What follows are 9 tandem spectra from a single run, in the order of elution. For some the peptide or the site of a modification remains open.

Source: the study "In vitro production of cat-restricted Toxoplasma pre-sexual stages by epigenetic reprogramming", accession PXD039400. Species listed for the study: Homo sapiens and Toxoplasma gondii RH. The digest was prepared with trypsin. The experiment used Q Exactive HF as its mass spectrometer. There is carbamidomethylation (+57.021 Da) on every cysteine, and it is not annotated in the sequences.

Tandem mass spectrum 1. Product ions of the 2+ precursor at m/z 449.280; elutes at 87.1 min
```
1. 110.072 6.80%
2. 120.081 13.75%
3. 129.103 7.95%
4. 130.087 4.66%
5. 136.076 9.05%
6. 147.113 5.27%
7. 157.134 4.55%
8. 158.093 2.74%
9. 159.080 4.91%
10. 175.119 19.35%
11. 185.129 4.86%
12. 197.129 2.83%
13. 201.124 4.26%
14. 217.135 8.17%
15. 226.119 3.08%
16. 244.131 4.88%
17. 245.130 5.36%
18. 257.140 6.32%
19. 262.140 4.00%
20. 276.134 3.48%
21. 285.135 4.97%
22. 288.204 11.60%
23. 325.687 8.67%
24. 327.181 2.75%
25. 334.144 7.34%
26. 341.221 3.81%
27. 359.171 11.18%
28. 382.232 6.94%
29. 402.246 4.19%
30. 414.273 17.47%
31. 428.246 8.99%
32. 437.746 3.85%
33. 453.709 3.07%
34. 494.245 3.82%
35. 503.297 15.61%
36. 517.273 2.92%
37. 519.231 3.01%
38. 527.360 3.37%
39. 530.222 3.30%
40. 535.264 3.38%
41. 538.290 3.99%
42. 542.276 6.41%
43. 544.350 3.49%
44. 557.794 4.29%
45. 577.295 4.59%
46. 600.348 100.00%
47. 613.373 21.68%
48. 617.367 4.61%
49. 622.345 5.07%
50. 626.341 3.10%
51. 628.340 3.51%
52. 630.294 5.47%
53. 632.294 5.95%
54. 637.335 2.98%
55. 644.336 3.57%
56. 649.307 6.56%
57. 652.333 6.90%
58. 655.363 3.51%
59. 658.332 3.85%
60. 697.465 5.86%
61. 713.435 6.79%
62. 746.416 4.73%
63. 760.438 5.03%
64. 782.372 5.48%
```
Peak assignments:
| m/z | ion |
|---|---|
| 175.12 | y1 +R |
| 402.25 | y3 +LN |
| 503.30 | y4 +T |
| 600.35 | y5 +P |
| 713.44 | y6 +I |
| 185.13 | b2 +AL |
| 158.09 | y1-NH3 |
| 157.13 | a2 |
Matches: {"ALIPTLNR": "strong"}
Cleavages seen: 5 of 7

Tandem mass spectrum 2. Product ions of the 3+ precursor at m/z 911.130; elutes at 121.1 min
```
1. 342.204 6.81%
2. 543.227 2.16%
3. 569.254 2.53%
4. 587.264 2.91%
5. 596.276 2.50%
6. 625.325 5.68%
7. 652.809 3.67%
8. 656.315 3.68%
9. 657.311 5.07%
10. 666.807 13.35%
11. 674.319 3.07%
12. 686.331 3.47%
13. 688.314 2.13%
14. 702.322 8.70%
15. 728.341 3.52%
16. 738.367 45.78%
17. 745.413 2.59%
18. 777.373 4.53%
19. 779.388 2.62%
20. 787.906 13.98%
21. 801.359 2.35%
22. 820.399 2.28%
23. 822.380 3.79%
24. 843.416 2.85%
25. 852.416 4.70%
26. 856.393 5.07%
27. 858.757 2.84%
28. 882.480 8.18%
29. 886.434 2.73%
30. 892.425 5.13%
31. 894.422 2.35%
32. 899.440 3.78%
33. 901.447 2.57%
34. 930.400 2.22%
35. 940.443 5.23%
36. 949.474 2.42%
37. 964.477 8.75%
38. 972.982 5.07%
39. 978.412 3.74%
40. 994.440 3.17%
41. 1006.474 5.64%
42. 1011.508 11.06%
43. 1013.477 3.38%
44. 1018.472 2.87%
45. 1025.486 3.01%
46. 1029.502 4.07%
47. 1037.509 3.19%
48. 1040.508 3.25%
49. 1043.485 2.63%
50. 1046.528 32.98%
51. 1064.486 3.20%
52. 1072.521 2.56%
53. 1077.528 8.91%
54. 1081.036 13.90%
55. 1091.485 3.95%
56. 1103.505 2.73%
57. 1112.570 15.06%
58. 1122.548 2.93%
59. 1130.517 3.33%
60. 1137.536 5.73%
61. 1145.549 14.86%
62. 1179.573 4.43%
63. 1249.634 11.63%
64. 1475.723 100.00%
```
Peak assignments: -
Matches: not identified

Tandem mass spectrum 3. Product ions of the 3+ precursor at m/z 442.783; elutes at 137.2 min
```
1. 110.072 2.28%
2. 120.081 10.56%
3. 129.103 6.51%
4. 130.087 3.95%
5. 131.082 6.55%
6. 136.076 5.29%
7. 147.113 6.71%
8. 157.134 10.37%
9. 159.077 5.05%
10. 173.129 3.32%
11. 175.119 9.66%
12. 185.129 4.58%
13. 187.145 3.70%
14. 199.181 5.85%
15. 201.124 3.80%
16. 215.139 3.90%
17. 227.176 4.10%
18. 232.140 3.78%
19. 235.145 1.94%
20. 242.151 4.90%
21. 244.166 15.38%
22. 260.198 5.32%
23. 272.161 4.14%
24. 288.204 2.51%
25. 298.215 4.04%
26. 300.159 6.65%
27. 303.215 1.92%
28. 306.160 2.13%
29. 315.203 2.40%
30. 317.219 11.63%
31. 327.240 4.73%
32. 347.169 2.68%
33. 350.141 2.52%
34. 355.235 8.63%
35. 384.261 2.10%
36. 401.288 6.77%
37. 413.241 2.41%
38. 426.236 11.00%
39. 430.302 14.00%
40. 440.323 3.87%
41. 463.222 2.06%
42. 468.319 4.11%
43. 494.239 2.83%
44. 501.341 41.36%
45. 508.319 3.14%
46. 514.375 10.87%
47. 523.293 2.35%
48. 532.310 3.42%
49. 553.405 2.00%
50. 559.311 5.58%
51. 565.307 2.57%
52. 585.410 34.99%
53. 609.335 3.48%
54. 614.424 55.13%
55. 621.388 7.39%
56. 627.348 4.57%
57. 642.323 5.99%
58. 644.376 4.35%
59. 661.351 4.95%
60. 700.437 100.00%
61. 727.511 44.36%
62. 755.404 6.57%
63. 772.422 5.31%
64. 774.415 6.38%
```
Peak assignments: -
Matches: not identified
Some peaks fit a peptide that may have been co-isolated: SALLALGLK, 2+, precursor 443.29. Ions: y1 147.11, b2 159.08, y2 260.20, b3 272.16, y3 317.22, y4 430.30, y5 501.34, y6 614.42, y7 727.51

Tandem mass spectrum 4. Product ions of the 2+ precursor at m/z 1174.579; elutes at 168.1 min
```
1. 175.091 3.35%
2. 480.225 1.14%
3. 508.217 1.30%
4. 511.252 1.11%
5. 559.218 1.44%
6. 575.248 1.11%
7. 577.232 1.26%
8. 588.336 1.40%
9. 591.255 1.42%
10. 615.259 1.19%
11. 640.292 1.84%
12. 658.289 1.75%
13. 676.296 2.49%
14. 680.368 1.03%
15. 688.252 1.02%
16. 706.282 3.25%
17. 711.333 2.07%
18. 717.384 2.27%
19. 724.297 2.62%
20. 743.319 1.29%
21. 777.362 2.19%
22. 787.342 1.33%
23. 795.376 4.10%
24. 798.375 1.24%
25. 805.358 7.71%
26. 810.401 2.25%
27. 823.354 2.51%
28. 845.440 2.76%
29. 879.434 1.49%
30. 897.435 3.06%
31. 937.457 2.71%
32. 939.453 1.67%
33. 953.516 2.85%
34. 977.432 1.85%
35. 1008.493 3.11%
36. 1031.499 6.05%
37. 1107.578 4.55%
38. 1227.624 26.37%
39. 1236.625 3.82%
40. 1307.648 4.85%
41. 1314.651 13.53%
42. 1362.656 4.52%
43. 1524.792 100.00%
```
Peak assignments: -
Matches: no peptide assigned

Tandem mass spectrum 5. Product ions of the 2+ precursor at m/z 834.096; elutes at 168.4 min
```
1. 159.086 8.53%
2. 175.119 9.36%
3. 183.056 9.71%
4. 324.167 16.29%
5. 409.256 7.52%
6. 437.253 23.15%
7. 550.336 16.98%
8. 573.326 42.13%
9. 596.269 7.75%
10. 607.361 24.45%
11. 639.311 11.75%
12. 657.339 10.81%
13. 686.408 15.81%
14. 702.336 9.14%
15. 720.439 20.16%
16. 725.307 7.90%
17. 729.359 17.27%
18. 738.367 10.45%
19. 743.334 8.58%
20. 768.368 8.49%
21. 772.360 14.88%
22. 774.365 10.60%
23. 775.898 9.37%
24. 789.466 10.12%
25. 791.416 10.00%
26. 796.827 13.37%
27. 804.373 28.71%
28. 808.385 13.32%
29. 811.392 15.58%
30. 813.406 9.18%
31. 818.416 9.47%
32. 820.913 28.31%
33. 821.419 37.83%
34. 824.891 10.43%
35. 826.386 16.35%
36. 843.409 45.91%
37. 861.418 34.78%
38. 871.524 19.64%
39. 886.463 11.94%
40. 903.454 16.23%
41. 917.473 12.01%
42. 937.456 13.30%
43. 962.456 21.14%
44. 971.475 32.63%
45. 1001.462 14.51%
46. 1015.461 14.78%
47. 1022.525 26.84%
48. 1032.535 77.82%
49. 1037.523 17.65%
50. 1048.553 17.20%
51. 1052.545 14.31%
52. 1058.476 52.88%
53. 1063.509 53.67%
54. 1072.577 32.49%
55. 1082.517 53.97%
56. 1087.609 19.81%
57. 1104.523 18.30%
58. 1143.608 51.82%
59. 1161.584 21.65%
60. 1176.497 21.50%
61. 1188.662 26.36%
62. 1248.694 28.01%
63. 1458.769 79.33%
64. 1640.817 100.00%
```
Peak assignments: -
Matches: none found

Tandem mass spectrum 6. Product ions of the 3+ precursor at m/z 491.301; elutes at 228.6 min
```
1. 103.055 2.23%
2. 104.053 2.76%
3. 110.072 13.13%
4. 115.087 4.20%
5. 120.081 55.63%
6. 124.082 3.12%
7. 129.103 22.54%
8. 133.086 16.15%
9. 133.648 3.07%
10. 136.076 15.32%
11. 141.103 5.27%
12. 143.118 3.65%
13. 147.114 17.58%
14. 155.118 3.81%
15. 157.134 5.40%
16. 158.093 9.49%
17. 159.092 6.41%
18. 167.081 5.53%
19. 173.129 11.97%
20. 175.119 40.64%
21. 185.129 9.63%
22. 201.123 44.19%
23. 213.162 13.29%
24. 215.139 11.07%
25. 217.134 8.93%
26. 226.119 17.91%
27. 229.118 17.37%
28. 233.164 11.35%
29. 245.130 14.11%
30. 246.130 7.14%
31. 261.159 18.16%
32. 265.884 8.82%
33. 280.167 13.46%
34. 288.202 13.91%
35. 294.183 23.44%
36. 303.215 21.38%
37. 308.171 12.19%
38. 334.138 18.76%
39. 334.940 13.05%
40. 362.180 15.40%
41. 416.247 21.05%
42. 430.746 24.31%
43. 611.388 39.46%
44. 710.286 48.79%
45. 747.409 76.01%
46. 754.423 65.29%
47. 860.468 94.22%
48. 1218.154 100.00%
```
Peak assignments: -
Matches: no reliable match

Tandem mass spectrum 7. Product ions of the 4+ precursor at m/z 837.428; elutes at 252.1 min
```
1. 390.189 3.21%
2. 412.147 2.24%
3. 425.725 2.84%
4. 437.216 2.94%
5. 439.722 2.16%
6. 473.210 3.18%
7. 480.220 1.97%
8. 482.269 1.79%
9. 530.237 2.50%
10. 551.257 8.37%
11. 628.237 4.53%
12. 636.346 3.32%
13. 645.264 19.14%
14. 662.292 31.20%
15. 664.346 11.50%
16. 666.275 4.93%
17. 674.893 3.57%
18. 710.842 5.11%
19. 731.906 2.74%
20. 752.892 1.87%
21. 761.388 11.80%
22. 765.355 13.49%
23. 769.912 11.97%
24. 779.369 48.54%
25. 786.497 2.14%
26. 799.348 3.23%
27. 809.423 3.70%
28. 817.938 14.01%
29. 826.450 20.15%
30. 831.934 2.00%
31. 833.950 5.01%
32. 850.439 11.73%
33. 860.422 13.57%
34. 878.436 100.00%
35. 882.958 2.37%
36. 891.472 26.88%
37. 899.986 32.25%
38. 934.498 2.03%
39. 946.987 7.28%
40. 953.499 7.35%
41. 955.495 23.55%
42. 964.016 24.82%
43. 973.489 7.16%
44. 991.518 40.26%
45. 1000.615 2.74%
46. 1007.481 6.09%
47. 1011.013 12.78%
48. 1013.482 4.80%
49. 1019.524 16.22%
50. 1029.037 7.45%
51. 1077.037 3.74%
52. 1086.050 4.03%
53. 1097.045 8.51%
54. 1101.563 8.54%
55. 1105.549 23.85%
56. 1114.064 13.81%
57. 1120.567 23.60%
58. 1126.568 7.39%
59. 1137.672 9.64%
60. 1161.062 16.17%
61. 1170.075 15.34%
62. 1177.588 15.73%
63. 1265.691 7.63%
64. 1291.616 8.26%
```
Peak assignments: -
Matches: unassigned

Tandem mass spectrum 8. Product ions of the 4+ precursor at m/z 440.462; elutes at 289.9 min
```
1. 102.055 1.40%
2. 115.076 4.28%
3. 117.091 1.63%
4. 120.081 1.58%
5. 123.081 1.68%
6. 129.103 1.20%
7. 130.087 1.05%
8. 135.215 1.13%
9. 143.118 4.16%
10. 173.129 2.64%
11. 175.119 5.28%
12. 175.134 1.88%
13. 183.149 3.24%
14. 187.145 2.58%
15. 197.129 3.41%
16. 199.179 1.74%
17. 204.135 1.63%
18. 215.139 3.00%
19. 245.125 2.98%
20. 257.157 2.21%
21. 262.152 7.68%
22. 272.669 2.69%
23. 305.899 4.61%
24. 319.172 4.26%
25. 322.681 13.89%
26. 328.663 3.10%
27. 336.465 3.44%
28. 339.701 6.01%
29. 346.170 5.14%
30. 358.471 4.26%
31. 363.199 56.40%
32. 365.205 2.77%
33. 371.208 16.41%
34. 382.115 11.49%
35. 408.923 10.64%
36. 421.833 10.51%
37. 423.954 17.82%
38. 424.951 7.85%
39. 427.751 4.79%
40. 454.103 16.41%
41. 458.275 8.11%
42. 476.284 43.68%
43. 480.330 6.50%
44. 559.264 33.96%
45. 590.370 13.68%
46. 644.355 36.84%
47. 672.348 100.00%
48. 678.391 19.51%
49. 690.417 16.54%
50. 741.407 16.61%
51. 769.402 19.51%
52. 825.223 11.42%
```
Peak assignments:
| m/z | ion |
|---|---|
| 175.12 | y1 +R |
| 262.15 | y2 +S |
| 741.41 | y6 |
| 371.21 | y6++ |
| 559.26 | b5 |
| 245.13 | y2-NH3 |
| 102.06 | E immonium |
Matches: {"AMAREAGEDSVDHKSR": "weak"}

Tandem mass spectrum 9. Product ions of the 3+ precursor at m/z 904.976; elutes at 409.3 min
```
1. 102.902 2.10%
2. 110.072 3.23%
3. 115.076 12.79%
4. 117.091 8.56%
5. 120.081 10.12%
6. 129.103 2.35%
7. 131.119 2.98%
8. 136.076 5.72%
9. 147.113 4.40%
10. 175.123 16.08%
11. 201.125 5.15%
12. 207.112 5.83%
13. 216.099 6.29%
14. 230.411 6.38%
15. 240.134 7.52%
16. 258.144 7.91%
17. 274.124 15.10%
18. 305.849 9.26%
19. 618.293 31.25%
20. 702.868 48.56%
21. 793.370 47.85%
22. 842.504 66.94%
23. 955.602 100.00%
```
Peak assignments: -
Matches: unknown